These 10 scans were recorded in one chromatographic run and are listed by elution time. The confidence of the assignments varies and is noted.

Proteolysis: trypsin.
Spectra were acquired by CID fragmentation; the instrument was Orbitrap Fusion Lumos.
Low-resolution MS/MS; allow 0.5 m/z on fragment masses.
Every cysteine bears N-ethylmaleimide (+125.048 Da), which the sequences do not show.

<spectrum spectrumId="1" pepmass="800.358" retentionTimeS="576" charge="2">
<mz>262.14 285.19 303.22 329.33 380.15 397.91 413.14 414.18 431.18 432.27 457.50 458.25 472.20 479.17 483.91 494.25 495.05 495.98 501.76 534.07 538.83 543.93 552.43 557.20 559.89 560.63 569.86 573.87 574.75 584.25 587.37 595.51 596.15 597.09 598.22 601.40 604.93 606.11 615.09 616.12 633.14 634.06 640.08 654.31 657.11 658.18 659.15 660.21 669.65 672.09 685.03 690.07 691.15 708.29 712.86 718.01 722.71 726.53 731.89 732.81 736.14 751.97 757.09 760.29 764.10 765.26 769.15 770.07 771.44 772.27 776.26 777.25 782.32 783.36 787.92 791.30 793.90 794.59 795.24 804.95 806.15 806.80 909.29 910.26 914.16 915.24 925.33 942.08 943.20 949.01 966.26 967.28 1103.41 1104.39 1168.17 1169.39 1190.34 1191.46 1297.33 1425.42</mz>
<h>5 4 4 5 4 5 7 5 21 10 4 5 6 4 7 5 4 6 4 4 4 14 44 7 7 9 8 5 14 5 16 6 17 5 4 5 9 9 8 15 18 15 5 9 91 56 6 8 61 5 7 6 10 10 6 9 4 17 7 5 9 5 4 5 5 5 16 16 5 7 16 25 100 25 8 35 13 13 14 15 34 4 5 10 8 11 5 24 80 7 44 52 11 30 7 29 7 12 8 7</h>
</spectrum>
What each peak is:
y3 +GAR	303.22
y4 +Q	431.18
y6 +PE	657.11
y8 +DH	909.29
y9 +G	966.26
y10 +H	1103.41
y10^2+	552.43
y11 +S	1190.34
y12^2+ +F	669.65
y13^2+ +N	726.53
b2 +FN	262.14
b4 +FS	495.98
b5 +H	633.14
b6 +G	690.07
b7 +D	804.95
b8 +H	942.08
y4-H2O	413.14
y7-H2O	776.26
b4-NH3	479.17
b5-H2O	615.09
b5-NH3	616.12
b6-H2O	672.09
b8-NH3	925.33
y7-NH3 or a7	777.25
Proposed peptides:
* FNFSHGDHPEQGAR isolated at M+1 (almost certain, 98%)
Calculated mass: 1597.7022 Da; Neutral mass: 1598.701 Da (M+1 peak)

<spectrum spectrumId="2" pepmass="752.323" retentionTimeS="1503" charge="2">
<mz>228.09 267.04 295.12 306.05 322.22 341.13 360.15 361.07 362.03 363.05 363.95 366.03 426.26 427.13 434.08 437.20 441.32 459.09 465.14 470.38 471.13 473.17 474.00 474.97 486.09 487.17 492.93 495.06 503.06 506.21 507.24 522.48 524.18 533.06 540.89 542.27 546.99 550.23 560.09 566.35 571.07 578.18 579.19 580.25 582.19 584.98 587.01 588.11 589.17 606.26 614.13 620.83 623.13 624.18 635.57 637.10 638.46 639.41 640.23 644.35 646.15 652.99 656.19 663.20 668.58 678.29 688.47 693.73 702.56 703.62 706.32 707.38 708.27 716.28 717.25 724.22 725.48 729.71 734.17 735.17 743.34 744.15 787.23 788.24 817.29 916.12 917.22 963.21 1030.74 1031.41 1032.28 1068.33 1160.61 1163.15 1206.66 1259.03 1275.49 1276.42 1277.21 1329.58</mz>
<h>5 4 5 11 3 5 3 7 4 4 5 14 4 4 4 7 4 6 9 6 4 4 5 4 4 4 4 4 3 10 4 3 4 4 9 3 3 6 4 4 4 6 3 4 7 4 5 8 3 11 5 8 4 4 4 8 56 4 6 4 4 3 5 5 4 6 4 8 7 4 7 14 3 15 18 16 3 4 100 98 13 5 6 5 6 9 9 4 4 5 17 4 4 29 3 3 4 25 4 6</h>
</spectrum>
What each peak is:
y4	540.89
y5 +D	656.19
y6 +M	787.23
y7 +E	916.12
y10^2+ +LMD	638.46
b2 +VQ	228.09
b3 +L	341.13
b5 +MD	587.01
b6 +E	716.28
Proposed peptides:
* VQLMDEMDDNHR isolated at M+1 (highly likely, 85%)
* VQLMDEMDDN(+0.98)HR (less likely, 15%)
The extra dalton could be deamidation or an isotope peak.
Calculated mass: 1501.6290 Da; Neutral mass: 1502.631 Da (M+1 peak)

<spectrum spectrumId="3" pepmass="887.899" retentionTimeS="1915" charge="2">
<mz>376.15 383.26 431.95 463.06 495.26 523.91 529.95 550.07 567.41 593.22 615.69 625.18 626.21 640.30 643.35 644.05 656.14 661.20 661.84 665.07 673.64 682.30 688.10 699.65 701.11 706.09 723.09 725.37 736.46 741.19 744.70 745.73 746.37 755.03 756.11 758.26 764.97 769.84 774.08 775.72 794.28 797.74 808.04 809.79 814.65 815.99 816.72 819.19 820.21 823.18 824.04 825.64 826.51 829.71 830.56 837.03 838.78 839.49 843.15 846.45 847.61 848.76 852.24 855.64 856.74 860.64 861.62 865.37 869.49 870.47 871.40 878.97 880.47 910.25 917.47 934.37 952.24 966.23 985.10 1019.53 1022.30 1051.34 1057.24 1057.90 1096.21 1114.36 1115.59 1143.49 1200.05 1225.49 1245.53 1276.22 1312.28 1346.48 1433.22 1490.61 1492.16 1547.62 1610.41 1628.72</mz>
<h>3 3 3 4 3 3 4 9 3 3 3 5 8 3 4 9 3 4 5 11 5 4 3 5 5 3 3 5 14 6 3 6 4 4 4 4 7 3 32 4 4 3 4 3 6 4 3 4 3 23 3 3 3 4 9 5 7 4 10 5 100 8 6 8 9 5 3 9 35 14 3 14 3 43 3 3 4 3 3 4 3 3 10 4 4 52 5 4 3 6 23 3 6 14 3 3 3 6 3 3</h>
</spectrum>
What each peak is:
y4	376.15
y5 +S	463.06
y6 +S	550.07
y7 +D	665.07
y8 +A	736.46
y9 +S	823.18
y10 +S	910.25
y11 +F	1057.24
y12 +G	1114.36
y13 +M	1245.53
y14 +T	1346.48
y16 +GS	1490.61
y17 +G	1547.62
y17^2+	774.08
y18^2+ +L	830.56
b7	661.20
b9 +GF	865.37
b10 +S	952.24
b13 +SAD	1225.49
b14 +S	1312.28
b18	1628.72
b7-NH3	644.05
b8-NH3	701.11
b10-H2O	934.37
b11-NH3	1022.30
parent-H2O^2+	878.97
y9 isotope	824.04
Proposed peptides:
* NLGGSTMGFSSADSSSAAK (almost certain, 99%)
Calculated mass: 1773.7839 Da; Neutral mass: 1773.783 Da; Peptide ends: one end was not made by the enzyme

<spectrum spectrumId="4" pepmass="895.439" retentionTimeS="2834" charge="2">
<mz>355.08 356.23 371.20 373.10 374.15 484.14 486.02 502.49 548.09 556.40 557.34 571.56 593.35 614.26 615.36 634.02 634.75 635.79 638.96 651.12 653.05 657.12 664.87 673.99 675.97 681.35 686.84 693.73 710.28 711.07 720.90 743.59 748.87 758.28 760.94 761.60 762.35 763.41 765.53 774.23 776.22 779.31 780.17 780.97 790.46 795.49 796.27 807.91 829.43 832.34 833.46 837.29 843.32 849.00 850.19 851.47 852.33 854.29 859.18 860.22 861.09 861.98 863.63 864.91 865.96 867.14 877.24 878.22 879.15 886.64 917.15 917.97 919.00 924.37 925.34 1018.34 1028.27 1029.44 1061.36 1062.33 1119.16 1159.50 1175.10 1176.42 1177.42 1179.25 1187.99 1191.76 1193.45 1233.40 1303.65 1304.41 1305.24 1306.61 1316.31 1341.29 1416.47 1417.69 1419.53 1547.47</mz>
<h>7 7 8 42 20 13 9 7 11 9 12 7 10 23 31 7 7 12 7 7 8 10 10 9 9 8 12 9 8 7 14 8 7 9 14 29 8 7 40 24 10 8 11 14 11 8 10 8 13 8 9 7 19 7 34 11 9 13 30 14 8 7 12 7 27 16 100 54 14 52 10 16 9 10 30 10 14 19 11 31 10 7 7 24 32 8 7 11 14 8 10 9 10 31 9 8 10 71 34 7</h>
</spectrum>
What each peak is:
y3 +PTR	373.10
y4 +I	486.02
y5 +A	557.34
y6 +G	614.26
y8 +YF	924.37
y9 +H	1061.36
y10 +D	1176.42
b3 +NQQ	371.20
b4 +L	484.14
b8	1028.27
b11 +FGA	1303.65
b12 +I	1416.47
b14^2+ +PT	807.91
y3-H2O	355.08
y10-NH3	1159.50
b6-H2O	710.28
a7	837.29
Proposed peptides:
* NQQLEDHYFGAIPTR isolated at M+1 (almost certain, 99%)
Calculated mass: 1787.8591 Da; Neutral mass: 1788.863 Da (M+1 peak)

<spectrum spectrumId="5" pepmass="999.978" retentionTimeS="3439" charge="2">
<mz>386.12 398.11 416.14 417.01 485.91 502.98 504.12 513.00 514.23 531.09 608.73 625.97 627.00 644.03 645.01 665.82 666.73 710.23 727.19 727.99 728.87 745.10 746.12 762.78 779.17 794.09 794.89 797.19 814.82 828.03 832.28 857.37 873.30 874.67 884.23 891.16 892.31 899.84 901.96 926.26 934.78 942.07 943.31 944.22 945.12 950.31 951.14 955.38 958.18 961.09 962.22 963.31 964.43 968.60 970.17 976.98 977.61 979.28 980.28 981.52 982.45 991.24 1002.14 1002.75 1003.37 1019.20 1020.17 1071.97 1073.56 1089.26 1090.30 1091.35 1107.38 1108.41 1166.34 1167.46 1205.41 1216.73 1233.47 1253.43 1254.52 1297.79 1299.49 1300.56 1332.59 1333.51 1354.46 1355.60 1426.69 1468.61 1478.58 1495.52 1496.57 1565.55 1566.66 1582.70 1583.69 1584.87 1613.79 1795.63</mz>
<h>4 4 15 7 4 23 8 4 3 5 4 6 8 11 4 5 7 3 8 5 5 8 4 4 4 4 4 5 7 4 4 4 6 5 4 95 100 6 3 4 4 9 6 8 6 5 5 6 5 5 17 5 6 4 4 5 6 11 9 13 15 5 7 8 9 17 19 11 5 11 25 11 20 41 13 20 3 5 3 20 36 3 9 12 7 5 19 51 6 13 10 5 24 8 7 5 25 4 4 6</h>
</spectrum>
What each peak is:
y5	502.98
y7 +QY	794.09
y8 +P	891.16
y9 +Q	1019.20
y10 +F	1166.34
y11 +S	1253.43
y12 +T	1354.46
y16^2+	892.31
b5	531.09
b6 +I	644.03
b7 +T	745.10
b8 +S	832.28
b9 +F	979.28
b10 +Q	1107.38
b12 +PQ	1332.59
b13 +Y	1495.52
y8-H2O	873.30
b5-H2O	513.00
b7-H2O	727.19
b9-NH3	962.22
b10-H2O	1089.26
b10-NH3	1090.30
b13-NH3	1478.58
y4 or b4	416.14
b14-NH3 or y14-NH3	1565.55
y5 isotope	504.12
b6 isotope	645.01
b7 isotope	746.12
b9-NH3 isotope	963.31
b9 isotope	980.28
b10-NH3 isotope	1091.35
b12 isotope	1333.51
Proposed peptides:
* LTNSDITSFQPQYSPDGK isolated at M+1 (more likely than not, 65%)
* LTNSDITSFQ(+0.98)PQYSPDGK (less likely, 25%)
* LTNSDITSFQPQ(+0.98)YSPDGK (less likely, 5%)
The extra dalton could be deamidation or an isotope peak.
Neutral mass: 1997.941 Da (M+1 peak)

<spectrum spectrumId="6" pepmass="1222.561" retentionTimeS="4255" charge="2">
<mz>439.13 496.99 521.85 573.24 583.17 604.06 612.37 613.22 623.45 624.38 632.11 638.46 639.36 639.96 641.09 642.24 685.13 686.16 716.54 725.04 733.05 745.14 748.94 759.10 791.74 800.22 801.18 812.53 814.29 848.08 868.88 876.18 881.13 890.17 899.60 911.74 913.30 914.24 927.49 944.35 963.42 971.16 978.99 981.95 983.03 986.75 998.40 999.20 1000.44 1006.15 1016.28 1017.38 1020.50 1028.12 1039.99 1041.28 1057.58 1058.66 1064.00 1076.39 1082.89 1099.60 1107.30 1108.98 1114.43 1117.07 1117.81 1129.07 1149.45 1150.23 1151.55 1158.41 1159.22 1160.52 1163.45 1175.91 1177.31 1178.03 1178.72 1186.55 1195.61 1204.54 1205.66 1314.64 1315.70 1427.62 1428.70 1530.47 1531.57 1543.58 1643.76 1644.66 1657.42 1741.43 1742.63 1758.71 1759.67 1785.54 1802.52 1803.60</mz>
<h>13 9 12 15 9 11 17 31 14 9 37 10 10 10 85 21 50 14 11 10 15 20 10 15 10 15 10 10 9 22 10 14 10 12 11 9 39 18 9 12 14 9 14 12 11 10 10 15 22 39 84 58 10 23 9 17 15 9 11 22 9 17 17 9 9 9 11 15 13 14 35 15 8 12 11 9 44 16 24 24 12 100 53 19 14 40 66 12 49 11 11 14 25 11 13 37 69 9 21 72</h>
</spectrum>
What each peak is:
y5	685.13
y6 +D	800.22
y7 +I	913.30
y8 +D	1028.12
y12	1427.62
y15 +PYD	1802.52
b6	641.09
b9 +PYD	1016.28
b12 +AQV	1314.64
b14 +TD	1530.47
b15 +I	1643.76
b16 +D	1758.71
b9-H2O	998.40
b9-NH3	999.20
a6	613.22
b6 isotope	642.24
y5 isotope	686.16
y7 isotope	914.24
b9 isotope	1017.38
b12 isotope	1315.70
Proposed peptides:
* NREAGIPYDAQVTDIDYMEDK isolated at M+1 (highly likely, 95%)
Calculated mass: 2442.1009 Da; Neutral mass: 2443.107 Da (M+1 peak)

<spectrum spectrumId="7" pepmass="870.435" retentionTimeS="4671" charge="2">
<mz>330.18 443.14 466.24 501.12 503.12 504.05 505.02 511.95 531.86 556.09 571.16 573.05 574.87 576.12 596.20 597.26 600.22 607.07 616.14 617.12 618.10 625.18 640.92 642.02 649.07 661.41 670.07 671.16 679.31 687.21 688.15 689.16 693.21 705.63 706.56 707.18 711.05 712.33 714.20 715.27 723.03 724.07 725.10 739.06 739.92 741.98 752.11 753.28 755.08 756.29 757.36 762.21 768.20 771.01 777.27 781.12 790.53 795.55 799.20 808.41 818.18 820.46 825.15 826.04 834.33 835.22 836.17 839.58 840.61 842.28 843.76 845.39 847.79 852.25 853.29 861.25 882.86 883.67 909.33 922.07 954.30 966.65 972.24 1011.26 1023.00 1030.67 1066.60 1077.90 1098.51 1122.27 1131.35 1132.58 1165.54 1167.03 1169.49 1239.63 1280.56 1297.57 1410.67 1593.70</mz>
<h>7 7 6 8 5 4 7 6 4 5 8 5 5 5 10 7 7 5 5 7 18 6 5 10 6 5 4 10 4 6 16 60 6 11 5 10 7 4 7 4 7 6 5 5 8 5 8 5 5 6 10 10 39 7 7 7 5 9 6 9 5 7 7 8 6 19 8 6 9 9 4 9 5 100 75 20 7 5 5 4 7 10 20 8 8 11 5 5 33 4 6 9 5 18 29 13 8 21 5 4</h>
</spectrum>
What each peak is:
y4	501.12
y5 +V	600.22
y6 +A	671.16
y7 +P	768.20
y9 +QD	1011.26
y10 +S	1098.51
y11 +A	1169.49
y12 +Q	1297.57
y13 +I	1410.67
y13^2+	705.63
y14^2+ +L	762.21
b3 +SEL	330.18
b4 +I	443.14
b5 +Q	571.16
b6 +A	642.02
b9 +SQD	972.24
b12 +PAV	1239.63
y12-NH3	1280.56
b6-NH3	625.18
b7-NH3	712.33
b9-H2O	954.30
parent-H2O^2+	861.25
Proposed peptides:
* SELIQASQDPAVTHLM (almost certain, 99%)
Calculated mass: 1738.8560 Da; Neutral mass: 1738.855 Da; Peptide ends: one end was not made by the enzyme

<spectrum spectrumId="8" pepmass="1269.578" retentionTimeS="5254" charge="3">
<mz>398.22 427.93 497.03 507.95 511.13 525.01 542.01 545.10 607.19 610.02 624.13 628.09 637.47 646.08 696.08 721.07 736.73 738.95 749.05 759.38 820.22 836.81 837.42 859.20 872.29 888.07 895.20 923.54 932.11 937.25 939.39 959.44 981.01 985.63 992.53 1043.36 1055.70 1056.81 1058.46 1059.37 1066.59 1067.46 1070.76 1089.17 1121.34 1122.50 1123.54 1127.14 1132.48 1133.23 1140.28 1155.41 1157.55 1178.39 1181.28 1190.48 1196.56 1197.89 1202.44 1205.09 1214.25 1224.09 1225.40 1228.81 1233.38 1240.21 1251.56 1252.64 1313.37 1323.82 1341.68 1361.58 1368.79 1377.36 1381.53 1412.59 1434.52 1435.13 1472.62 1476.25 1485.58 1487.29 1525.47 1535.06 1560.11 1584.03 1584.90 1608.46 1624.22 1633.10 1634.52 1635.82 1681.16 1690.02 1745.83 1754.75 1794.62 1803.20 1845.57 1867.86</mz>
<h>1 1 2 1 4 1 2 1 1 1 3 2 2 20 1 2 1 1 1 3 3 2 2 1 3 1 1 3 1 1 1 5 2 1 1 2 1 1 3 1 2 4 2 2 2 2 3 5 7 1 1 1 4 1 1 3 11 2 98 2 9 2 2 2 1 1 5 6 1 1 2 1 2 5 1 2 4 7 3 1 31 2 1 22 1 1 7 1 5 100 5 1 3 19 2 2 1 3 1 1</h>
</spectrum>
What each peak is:
y9	959.44
y13	1472.62
y20^2+	1132.48
y21^2+ +Y	1214.25
y24^2+ +QVV	1377.36
y25^2+ +D	1434.52
y26^2+ +T	1485.58
y27^2+ +V	1535.06
y29^2+ +PV	1633.10
y30^2+ +N	1690.02
y30^3+	1127.14
y32^3+ +PE	1202.44
b8	837.42
y12-NH3	1341.68
y20-H2O^2+	1123.54
y21-H2O^2+	1205.09
a12	1252.64
y32-H2O^3+ or y32-NH3^3+	1196.56
Proposed peptides:
* SNPENPVVTDQVVYMTADEEDNYHVAQANEALDK isolated at M+1 (more likely than not, 80%)
* SNPENPVVTDQ(+0.98)VVYMTADEEDNYHVAQANEALDK (less likely, 10%)
The extra dalton could be deamidation or an isotope peak.
Neutral mass: 3805.712 Da (M+1 peak)

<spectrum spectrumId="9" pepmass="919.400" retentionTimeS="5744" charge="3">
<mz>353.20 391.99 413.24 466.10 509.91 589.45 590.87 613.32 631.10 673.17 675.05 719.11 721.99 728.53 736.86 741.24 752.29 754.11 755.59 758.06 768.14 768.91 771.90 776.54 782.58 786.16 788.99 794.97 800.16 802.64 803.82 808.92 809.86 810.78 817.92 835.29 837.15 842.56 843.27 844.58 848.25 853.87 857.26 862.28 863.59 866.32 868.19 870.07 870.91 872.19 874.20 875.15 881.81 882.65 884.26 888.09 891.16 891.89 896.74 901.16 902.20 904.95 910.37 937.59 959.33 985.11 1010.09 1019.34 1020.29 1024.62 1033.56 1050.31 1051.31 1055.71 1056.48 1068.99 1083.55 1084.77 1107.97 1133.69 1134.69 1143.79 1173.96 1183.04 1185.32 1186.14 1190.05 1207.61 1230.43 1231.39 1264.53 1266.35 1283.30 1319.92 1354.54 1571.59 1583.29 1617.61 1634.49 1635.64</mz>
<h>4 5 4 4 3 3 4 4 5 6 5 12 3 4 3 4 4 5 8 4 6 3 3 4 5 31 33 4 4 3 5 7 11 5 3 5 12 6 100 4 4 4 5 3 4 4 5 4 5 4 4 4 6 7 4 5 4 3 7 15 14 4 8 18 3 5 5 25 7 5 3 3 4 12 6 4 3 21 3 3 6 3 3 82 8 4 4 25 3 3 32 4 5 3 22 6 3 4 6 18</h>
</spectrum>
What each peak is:
y9	1230.43
y12 +PEN(+0.98)	1571.59
y12^2+	786.16
y15^2+ +STD	937.59
y17^2+ +MY	1084.77
y19^2+ +PV	1183.04
y19^3+	788.99
y20^2+ +Y	1264.53
b3 +VEY	391.99
b6 +PVM	719.11
b10	1185.32
y16^2+ or y7-NH3	1019.34
b10 isotope	1186.14
y9 isotope	1231.39
Proposed peptides:
* VEYPVMYSTDPEN(+0.98)GHMFNCIQR (more likely than not, 80%)
Neutral mass: 2755.178 Da

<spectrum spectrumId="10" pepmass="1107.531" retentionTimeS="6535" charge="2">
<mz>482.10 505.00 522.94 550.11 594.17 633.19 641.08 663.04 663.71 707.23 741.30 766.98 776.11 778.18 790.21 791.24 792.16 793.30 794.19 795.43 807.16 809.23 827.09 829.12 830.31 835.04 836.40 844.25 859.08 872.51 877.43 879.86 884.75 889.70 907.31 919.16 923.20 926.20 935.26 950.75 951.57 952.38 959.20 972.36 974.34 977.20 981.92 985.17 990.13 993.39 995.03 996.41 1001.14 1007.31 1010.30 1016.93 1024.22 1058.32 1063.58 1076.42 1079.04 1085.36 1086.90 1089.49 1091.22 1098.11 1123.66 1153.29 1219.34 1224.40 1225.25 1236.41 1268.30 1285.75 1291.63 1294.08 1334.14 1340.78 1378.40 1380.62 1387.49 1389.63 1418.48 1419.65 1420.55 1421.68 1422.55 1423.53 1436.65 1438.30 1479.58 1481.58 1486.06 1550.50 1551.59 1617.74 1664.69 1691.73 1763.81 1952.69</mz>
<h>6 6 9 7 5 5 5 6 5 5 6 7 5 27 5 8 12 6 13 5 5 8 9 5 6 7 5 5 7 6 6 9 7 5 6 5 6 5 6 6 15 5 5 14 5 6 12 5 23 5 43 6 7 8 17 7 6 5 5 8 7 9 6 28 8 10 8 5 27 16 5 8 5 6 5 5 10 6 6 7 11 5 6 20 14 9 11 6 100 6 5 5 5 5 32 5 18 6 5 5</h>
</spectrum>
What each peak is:
y4	522.94
y5 +A	594.17
y6 +I	707.23
y7 +S	794.19
y8 +E	923.20
y9 +S	1010.30
y10 +L	1123.66
y11 +T	1224.40
y13 +PN(+0.98)	1436.65
y14 +D	1551.59
y15 +L	1664.69
y16 +V	1763.81
b5	550.11
b6 +L	663.04
b7 +D	778.18
b9 +PN(+0.98)	990.13
b10 +T	1091.22
b12 +LS	1291.63
b16	1691.73
y4-H2O	505.00
y9-NH3	993.39
y13-H2O	1418.48
y13-NH3	1419.65
b9-H2O	972.36
parent-H2O^2+	1098.11
y11 isotope	1225.25
Proposed peptides:
* YSAEVLDPN(+0.98)TLSESIANAYR (almost certain, 98%)
Calculated mass: 2213.0488 Da; Neutral mass: 2213.047 Da